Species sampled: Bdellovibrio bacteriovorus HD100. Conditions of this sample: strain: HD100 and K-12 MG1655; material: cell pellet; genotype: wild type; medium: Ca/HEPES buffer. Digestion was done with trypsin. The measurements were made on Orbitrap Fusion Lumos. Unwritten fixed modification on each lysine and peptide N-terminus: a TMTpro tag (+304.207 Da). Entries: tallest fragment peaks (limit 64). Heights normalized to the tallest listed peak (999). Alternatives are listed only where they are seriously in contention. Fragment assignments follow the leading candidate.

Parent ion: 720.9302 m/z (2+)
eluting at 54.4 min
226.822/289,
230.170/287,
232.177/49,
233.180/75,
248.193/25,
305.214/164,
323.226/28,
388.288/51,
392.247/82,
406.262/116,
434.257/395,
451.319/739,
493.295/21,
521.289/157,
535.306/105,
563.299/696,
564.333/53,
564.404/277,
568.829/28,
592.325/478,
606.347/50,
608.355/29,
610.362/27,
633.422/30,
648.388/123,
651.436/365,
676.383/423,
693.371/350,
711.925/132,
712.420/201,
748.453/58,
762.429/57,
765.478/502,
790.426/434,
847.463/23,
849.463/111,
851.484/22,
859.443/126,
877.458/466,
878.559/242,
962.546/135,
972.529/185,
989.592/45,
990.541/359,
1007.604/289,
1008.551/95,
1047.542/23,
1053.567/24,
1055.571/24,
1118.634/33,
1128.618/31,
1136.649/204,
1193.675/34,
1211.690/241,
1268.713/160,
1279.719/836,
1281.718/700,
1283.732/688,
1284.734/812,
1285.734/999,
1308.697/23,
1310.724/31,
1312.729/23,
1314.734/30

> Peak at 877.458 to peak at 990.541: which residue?
The gap is 113.083, which matches leucine or isoleucine (L/I), residue mass 113.084.

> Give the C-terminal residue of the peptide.
It is lysine (K).

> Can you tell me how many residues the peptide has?
Peptide length = 7 residues.

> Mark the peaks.
451.319 y1, 563.299 b2, 765.478 y4, 877.458 b5, 790.426 b4, 676.383 b3, 434.257 b1, 651.436 y3, 990.541 b6, 1007.604 y6, 564.404 y2, 878.559 y5, 712.420 precursor-NH3 2+, 972.529 b6-H2O, 305.214 whole tag, 962.546 a6, 711.925 precursor-H2O 2+, 859.443 b5-H2O, 648.388 a3, 406.262 a1, 849.463 a5, 535.306 a2, 748.453 y4-NH3, 762.429 a4, 989.592 y6-H2O, 633.422 y3-H2O

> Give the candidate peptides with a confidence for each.
  EEINSLK | 95%

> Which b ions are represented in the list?
b1, b2, b3, b4, b5 and b6.

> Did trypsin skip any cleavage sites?
Zero.